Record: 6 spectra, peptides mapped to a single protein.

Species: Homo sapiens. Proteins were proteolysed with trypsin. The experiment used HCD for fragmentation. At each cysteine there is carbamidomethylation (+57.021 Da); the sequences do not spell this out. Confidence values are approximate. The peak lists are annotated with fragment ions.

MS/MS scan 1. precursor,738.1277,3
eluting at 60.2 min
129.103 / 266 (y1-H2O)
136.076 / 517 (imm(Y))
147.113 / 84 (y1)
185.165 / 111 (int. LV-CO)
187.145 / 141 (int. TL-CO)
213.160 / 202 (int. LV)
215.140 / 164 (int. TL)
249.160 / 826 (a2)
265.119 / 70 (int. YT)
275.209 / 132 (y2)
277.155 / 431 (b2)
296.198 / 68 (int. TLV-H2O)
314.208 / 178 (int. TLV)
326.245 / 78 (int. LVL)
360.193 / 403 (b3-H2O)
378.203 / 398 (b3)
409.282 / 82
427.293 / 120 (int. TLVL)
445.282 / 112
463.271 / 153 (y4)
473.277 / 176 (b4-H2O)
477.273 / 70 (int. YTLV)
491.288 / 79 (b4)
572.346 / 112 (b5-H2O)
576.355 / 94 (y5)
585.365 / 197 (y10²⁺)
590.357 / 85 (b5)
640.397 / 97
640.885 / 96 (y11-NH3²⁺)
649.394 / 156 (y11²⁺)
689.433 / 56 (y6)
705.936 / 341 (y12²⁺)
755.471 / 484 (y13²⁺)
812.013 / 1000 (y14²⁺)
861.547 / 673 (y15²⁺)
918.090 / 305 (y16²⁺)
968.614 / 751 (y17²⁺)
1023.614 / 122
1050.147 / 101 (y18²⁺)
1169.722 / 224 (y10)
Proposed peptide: LYTLVLVLQPQRVLLGMKK, 99%

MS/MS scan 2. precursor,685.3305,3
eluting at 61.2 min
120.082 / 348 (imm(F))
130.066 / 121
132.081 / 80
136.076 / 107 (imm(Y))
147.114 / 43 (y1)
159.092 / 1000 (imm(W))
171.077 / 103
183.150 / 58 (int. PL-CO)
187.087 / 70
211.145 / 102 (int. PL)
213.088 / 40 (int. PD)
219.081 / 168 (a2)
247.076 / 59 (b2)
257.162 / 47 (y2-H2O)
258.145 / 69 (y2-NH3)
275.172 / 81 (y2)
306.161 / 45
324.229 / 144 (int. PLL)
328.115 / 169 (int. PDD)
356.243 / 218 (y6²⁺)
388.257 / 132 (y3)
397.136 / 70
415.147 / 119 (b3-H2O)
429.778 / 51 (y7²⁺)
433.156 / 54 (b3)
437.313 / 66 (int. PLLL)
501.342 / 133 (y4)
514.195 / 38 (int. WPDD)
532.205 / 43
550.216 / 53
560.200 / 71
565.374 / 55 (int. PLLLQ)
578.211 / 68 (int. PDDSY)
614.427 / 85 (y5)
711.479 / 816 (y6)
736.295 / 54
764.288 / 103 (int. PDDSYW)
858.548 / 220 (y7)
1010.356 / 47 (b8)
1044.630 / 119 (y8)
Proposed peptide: DMWPDDSYWFPLLLQK, 99%

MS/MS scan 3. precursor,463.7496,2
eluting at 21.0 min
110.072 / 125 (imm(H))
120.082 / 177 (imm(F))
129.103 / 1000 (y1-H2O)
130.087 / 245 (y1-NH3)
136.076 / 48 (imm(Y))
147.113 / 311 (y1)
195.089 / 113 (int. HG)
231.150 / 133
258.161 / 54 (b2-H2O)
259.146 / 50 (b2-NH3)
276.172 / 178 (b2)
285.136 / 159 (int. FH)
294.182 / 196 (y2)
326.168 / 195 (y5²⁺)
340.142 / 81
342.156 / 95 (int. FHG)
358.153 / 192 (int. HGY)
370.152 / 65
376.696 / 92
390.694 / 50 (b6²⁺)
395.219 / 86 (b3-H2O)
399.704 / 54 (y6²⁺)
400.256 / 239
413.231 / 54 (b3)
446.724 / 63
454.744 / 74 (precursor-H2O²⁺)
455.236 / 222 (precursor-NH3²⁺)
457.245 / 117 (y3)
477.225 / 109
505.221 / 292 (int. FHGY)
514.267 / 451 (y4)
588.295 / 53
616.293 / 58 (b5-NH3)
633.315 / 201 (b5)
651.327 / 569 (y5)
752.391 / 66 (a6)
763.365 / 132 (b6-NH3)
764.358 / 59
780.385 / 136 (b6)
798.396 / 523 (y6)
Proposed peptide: KFHGYFK, 99%

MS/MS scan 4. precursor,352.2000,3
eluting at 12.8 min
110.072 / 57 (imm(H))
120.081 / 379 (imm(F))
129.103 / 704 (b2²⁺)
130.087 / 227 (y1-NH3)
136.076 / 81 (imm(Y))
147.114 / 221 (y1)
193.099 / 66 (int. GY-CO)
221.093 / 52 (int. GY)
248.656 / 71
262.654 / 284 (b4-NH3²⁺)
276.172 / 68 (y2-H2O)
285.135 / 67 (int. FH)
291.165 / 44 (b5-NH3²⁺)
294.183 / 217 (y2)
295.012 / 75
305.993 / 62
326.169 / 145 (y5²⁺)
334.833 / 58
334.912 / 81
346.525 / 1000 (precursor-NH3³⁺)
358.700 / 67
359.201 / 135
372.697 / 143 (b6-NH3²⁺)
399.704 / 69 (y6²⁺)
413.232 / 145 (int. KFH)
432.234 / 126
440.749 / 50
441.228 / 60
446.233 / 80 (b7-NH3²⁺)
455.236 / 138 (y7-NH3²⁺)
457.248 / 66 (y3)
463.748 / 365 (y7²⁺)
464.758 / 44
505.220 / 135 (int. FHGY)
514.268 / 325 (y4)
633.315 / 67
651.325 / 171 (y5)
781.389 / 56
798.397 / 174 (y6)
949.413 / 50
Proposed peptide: KKFHGYFK, 99%

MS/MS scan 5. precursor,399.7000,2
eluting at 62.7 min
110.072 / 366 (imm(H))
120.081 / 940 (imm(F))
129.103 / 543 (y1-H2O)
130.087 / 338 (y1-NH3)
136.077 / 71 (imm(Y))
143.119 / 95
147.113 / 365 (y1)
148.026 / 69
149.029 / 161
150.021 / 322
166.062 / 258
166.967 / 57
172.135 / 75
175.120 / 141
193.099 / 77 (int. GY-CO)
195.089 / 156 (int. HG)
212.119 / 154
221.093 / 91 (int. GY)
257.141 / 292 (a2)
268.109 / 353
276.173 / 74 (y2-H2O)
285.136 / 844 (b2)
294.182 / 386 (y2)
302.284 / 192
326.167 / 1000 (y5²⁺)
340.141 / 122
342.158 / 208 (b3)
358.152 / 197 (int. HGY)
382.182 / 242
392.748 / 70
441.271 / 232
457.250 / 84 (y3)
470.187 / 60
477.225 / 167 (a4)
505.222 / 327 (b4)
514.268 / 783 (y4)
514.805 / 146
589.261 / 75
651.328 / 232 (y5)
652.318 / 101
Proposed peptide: FHGYFK, 99%

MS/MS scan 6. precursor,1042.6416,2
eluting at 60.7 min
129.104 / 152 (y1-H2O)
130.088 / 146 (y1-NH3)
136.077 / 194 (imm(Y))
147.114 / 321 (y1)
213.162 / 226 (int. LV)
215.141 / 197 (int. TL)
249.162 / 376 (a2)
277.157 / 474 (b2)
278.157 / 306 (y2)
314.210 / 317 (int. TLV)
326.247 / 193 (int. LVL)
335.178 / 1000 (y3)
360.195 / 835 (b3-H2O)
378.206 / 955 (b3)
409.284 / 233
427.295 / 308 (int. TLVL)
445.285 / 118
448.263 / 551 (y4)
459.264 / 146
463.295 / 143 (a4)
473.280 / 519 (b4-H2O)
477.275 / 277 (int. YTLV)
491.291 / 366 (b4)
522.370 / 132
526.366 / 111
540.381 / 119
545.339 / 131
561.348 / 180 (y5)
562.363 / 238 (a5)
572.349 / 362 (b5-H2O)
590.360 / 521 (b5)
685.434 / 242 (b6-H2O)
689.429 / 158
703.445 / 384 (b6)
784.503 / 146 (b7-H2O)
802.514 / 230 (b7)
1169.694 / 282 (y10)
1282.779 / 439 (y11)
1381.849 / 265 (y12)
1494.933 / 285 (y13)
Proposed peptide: LYTLVLVLQPQRVLLGMK, 99%

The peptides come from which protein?
Oxidized purine nucleoside triphosphate hydrolase (NUDT1, P36639).

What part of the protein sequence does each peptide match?
LYTLVLVLQPQRVLLGMK (6-23), LYTLVLVLQPQRVLLGMKK (6-24), DMWPDDSYWFPLLLQK (115-130), KKFHGYFK (131-138), KFHGYFK (132-138), FHGYFK (133-138).

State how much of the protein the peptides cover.
43 of its 156 residues (28%).